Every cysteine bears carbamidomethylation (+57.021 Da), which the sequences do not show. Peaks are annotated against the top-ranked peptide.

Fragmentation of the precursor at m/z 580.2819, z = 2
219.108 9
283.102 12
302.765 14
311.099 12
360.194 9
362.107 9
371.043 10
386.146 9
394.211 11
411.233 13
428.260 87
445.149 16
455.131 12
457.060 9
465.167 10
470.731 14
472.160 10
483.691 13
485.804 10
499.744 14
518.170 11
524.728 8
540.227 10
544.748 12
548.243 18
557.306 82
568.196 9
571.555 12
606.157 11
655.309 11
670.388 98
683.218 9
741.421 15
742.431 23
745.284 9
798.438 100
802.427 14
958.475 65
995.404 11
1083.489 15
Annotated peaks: 428.260 y4, 557.306 y5, 670.388 y6, 741.421 y7, 798.438 y8, 958.475 y9, 362.107 b3, 411.233 y4-NH3, 470.731 y9-H2O 2+, 472.160 b5-H2O
Hits:
  SNCGALEPGVR (0.99)
Modified residues: only the fixed ones; Share of listed intensity explained: 58%; Cleavages seen: 6 of 10; Precursor neutral mass: 1158.549 Da; Residues the ladder does not order: S1-N2, P8-R11

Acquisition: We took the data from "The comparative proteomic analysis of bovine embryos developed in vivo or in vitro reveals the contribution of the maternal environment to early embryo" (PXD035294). Sample source (organism): Bos taurus. Sample details: material: pool of 4 embryos; time: 4-6 cell stage. Protease: trypsin. Source instrument: timsTOF.